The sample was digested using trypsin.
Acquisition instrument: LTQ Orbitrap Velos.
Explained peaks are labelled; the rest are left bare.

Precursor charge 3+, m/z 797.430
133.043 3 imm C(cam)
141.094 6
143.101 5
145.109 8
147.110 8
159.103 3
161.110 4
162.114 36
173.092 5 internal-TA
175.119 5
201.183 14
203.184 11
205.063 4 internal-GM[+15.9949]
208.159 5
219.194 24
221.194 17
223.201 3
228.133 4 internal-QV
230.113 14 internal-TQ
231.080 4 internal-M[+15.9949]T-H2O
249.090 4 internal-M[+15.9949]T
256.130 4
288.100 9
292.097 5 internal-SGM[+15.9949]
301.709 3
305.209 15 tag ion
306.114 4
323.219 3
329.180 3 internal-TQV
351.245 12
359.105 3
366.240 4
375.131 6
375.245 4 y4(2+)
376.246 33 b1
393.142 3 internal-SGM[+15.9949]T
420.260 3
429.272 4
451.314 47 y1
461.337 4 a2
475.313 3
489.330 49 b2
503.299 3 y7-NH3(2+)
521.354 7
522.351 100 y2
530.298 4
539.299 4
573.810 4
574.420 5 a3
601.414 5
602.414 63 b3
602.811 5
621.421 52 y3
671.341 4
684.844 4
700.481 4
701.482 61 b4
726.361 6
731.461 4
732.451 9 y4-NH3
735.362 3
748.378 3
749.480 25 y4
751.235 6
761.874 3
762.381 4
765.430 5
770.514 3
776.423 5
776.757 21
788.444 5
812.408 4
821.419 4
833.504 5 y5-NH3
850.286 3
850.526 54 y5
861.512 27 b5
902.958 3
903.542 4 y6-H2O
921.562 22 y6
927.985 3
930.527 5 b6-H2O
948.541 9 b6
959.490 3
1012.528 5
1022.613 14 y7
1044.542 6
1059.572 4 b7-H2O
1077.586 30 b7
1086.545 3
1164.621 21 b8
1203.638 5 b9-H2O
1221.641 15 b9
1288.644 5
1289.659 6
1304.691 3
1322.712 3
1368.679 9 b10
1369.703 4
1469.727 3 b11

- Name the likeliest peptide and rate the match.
  [+304.2054]-AIIVC[+57.0215]SESGM[+15.9949]TATQVAK[+304.2054] - 99%

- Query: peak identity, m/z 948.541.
  m/z 948.541 is identified as b6, representing the first 6 residues (AIIVCS), charge 1+.